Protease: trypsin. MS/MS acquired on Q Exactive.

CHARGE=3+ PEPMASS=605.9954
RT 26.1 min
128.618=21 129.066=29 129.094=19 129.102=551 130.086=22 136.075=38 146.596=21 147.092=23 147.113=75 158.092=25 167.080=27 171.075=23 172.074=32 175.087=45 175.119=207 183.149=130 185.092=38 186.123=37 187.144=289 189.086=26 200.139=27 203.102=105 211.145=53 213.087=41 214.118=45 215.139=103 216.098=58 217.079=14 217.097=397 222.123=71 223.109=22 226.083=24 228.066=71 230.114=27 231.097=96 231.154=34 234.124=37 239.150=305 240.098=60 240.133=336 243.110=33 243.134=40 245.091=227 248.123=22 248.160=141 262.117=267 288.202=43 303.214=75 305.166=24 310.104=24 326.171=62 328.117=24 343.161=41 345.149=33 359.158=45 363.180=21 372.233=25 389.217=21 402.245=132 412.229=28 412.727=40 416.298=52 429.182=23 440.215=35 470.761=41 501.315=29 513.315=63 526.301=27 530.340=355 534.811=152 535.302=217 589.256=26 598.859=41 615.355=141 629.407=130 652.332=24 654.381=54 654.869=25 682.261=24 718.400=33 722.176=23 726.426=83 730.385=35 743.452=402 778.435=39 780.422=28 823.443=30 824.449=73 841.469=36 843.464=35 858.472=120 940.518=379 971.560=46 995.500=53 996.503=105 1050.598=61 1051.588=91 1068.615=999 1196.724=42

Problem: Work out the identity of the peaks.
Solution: 1068.615 -> y9, 129.102 -> y1-H2O, 743.452 -> y6, 530.340 -> y4, 262.117 -> b2, 245.091 -> b2-NH3, 534.811 -> y9²⁺, 629.407 -> y5, 858.472 -> y7, 1051.588 -> y9-NH3, 726.426 -> y6-NH3, 303.214 -> y2, 147.113 -> y1, 513.315 -> y4-NH3, 326.171 -> int PLD, 1050.598 -> y9-H2O, 654.381 -> y11-NH3²⁺, 416.298 -> y3, 971.560 -> y8, 359.158 -> int TEQ, 598.859 -> y10²⁺, 343.161 -> int LDN, 234.124 -> a2, 440.215 -> int PLDN, 718.400 -> y12-H2O²⁺, 200.139 -> y3-NH3²⁺, 526.301 -> y9-NH3²⁺, 372.233 -> y6²⁺, 130.086 -> y1-NH3

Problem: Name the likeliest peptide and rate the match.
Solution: FNTEQKPLDNVNIRK (prob. 0.99)

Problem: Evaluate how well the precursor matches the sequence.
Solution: Against the calculated m/z of 605.9952, the error is +0.3 ppm.

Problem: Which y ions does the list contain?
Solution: y1, y2, y3, y4, y5, y6, y7, y8, y9 and y10.

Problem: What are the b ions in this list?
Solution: b2.